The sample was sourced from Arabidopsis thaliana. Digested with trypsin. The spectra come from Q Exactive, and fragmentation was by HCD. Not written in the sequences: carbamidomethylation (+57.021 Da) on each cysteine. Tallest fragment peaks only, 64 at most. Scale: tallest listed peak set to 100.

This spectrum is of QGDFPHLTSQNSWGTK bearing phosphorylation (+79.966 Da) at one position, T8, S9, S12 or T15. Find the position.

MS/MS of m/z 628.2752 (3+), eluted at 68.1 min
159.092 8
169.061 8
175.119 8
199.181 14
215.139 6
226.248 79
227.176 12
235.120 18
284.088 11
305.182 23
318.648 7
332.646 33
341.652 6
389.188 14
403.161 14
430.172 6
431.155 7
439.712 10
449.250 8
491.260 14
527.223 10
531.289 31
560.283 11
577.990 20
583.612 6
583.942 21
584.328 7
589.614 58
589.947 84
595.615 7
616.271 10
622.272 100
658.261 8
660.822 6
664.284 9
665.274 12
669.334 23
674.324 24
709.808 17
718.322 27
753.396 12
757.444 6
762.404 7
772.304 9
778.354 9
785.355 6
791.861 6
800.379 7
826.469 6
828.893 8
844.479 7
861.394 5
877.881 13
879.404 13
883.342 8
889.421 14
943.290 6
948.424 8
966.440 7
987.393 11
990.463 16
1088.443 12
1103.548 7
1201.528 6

The fragment evidence, y5 at 658.261 and y6 at 772.304, agrees with S12 but not with S9. The fragment evidence, y3 at 305.182 and y4 at 491.260, agrees with S12 but not with T15. It is S12, and not T8, that fits y5 at 658.261, y6 at 772.304 and y8 at 987.393. The position is S12, as in QGDFPHLTSQNS[Phospho]WGTK.

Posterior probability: 99%
Ions assigned: 305.18 -> y3 | 491.26 -> y4 | 658.26 -> y5 | 772.30 -> y6 | 987.39 -> y8 | 1088.44 -> y9 | 1201.53 -> y10 | 718.32 -> y12 2+ | 791.86 -> y13 2+ | 877.88 -> y15 2+ | 341.65 -> b6 2+ | 560.28 -> y5-H3PO4 | 674.32 -> y6-H3PO4 | 883.34 -> y7-NH3 | 889.42 -> y8-H3PO4 | 990.46 -> y9-H3PO4 | 1103.55 -> y10-H3PO4 | 669.33 -> y12-H3PO4 2+ | 709.81 -> y12-NH3 2+ | 800.38 -> y14-H3PO4 2+ | 828.89 -> y15-H3PO4 2+ | 169.06 -> b2-NH3 | 284.09 -> b3-NH3 | 430.17 -> b4-H2O | 431.16 -> b4-NH3 | 527.22 -> b5-H2O | 664.28 -> b6-H2O | 665.27 -> b6-NH3 | 332.65 -> b6-H2O 2+ | 778.35 -> b7-NH3 | 389.19 -> b7-H2O 2+ | 879.40 -> b8-NH3 | 439.71 -> b8-H2O 2+ | 966.44 -> b9-NH3 | 595.62 -> parent-H3PO4 3+ | 622.27 -> parent-H2O 3+ | 215.14 -> internal LT | 235.12 -> internal PH | 449.25 -> internal PHLT | 159.09 -> immonium W